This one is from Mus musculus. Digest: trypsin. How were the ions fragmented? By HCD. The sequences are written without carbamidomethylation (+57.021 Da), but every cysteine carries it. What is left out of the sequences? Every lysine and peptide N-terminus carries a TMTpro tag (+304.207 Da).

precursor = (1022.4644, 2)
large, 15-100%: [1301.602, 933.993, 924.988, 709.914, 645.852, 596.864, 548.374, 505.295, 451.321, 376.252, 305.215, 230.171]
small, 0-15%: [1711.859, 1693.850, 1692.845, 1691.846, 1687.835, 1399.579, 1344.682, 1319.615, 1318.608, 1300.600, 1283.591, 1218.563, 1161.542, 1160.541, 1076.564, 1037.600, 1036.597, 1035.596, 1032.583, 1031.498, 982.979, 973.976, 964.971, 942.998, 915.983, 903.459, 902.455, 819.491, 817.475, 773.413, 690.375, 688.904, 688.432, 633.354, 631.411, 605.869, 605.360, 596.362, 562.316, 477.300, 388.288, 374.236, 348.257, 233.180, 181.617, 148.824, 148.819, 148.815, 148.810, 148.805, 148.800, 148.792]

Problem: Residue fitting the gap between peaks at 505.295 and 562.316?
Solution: Between the peaks lies a gap of 57.021, matching glycine (G), for which the residue mass is 57.021.

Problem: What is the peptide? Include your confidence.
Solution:
1. AEGAGT(+79.97)EEEGT(+79.97)PK | 0.99

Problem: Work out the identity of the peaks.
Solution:
y1 451.321
y2 548.374
b1 376.252
b2 505.295
b3 562.316
b4 633.354
b5 690.375
y3-H3PO4 631.411
y4-H3PO4 688.432
y5-H3PO4 817.475
b6-H3PO4 773.413
b7-H3PO4 902.455
b8-H3PO4 1031.498
b9-H3PO4 1160.541
a1 348.257
a2 477.300
a4 605.360
tag ion 305.215

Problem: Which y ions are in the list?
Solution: y1 and y2.

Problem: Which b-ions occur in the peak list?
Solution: b1, b2, b3, b4 and b5.

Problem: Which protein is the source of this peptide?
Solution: Brain acid soluble protein 1 (Basp1, Q91XV3), residues 26 to 38.

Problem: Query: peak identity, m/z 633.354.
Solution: Ion b4 is the peak at m/z 633.354: the first 4 residues (AEGA), charge 1+.